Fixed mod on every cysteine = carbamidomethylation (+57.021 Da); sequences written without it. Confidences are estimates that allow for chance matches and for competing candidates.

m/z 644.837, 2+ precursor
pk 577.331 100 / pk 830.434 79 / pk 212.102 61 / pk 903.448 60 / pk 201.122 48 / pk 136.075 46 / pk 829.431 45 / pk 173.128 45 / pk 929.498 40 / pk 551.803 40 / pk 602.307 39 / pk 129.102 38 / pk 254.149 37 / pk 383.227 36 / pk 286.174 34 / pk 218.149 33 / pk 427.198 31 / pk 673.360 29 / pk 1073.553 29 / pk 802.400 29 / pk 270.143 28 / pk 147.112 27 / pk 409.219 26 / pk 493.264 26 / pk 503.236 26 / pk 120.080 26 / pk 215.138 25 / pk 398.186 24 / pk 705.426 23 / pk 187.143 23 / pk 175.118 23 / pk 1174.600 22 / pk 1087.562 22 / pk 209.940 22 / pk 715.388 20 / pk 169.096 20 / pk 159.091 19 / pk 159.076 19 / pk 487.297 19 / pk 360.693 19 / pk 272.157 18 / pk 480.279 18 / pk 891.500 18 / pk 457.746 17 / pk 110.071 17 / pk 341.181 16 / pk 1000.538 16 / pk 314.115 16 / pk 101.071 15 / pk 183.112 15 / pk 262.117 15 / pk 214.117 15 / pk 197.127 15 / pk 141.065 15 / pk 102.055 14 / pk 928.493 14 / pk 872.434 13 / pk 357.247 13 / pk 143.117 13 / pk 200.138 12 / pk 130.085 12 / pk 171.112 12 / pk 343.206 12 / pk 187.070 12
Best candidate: ADPNWKPPPPAV
Chance of being right: 99%
Theoretical neutral mass: 1287.6612 Da
Matched intensity: 19%
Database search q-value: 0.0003
Measured neutral mass: 1287.659 Da
Cleavage: one end was not made by the enzyme
Order not fixed by the main ion series: A1-D2, P3-N4, P10-V12
Ions assigned: 577.331 is y6 | 551.803 is y10++ | 383.227 is y4 | 286.174 is y3 | 705.426 is y7 | 159.091 is immonium W | 159.076 is a2 | 480.279 is y5 | 891.500 is y8 | 171.112 is y2-H2O | 187.070 is b2

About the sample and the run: Species: Actinia fragacea. Sample conditions: extract: SDT buffer protein extract, trypsin digest. The protease here was trypsin. Spectra were recorded on Q Exactive HF using HCD fragmentation.